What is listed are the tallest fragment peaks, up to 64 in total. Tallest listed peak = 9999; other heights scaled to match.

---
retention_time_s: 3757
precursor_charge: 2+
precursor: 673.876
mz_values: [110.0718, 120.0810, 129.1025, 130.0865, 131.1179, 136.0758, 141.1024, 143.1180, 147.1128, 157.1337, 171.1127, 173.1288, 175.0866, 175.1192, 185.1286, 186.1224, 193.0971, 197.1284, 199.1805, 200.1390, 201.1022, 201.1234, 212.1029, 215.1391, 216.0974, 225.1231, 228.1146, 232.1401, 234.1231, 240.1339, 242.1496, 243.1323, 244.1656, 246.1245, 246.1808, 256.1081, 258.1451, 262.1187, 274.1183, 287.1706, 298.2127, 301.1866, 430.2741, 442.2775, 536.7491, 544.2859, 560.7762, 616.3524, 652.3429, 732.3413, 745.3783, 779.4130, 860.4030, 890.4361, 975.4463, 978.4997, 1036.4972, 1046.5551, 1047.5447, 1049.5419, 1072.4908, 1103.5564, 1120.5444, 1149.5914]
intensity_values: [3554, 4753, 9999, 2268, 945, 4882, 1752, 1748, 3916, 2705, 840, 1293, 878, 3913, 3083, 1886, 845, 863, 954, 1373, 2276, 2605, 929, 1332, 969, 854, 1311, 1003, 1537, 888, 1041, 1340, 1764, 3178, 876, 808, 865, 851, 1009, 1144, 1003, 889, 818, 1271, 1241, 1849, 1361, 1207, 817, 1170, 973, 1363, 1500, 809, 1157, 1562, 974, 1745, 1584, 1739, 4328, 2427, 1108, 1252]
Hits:
  ALIAAQYANANVK, probability 0.99
PTMs: none
Formula: C60H99N17O18
Calculated mass: 1345.7354 Da
Bonds covered: 6 of 12
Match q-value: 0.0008
Species: Tenebrio molitor
Observed mass: 1345.737 Da
Stretches of unproven order: A1-L2, A5-Q6, Y7-N11
Ion assignments: 147.1128 = y1; 246.1808 = y2; 779.4130 = y7; 978.4997 = y9; 1049.5419 = y10; 185.1286 = b2; 298.2127 = b3; 129.1025 = y1-18; 130.0865 = y1-17; 890.4361 = y8-17; 157.1337 = a2; 136.0758 = immonium Y

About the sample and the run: Sampled organism(s): Tenebrio molitor. Conditions of this sample: material: ovary; time: 1 days post-eclosion. The enzyme used for digestion was trypsin. Precursors were fragmented using HCD; instrument: Q Exactive HF.